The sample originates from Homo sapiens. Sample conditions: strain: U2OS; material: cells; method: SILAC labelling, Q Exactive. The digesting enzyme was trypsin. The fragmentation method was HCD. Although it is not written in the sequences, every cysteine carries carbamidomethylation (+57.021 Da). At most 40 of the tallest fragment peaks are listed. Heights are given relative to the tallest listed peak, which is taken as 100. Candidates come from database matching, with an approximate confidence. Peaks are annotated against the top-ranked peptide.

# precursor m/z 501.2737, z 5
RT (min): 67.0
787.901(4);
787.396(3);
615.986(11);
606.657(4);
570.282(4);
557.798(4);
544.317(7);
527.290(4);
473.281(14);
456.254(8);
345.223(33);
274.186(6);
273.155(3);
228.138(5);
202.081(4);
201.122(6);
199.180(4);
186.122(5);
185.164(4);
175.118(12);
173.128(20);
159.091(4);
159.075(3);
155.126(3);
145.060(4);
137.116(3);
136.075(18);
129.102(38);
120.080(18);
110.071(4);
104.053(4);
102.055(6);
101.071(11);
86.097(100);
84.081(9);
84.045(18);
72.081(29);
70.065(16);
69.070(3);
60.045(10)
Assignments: {"y1+": 175.118, "y2+": 274.186, "y3+": 345.223, "y4+": 473.281, "y5+": 544.317, "y10++": 557.798, "b2+": 145.060, "b3+": 273.155, "b6+": 570.282, "b17+++": 615.986, "y4-NH3+": 456.254, "y5-NH3+": 527.290, "a1+": 60.045, "GK internal": 186.122, "immonium P": 70.065, "immonium V": 72.081, "immonium E-H2O": 84.045, "immonium K-NH3": 84.081, "immonium L/I": 86.097, "immonium Q": 101.071, "immonium E": 102.055, "immonium M": 104.053, "immonium F": 120.080}
What it could be:
#1 SGKPAELLKM[+15.9949]FGIDRDAIAQAVR	fairly confident, 90%
Modified residues: oxidation on M10
Calculated mass: 2501.3424 Da
From protein: Transketolase (TKT, P29401)
Location: 595-617
Protein's organism: Homo sapiens
Order not shown by the fragments: S1-G2, P4-E6, L7-I13, D14-A17